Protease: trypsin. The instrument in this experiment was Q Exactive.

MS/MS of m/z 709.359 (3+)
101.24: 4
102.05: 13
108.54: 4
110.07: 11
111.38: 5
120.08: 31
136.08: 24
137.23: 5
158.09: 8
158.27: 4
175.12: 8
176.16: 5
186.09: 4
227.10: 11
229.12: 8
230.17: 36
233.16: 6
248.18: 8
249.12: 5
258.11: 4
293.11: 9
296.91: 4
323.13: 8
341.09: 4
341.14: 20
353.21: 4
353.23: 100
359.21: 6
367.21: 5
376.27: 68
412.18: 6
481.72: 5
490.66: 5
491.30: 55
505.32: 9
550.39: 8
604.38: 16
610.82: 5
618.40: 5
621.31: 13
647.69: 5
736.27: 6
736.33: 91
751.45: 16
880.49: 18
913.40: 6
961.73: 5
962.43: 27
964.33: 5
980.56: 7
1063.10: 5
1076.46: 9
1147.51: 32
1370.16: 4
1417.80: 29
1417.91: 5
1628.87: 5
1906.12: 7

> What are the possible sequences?
[TMT6plex]-EFDDPENAVEFLDK[TMT6plex]
Posterior probability: 99%

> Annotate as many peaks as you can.
mz,ion
102.05,immonium E
120.08,immonium F
158.09,internal-NA-CO
186.09,internal-NA
227.10,internal-PE
229.12,internal-VE
230.17,cleaved tag
323.13,internal-PEN-H2O
341.14,internal-PEN
359.21,b1
376.27,y1
412.18,internal-PENA
491.30,y2
604.38,y3
621.31,b3
736.33,b4
751.45,y4
880.49,y5
962.43,b6
1076.46,b7
1147.51,b8

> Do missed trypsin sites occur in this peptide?
No missed cleavages.

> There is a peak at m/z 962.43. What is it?
The peak at m/z 962.43 is b6: the first 6 residues (EFDDPE), charge 1+.

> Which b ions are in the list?
b1, b3, b4, b6, b7 and b8.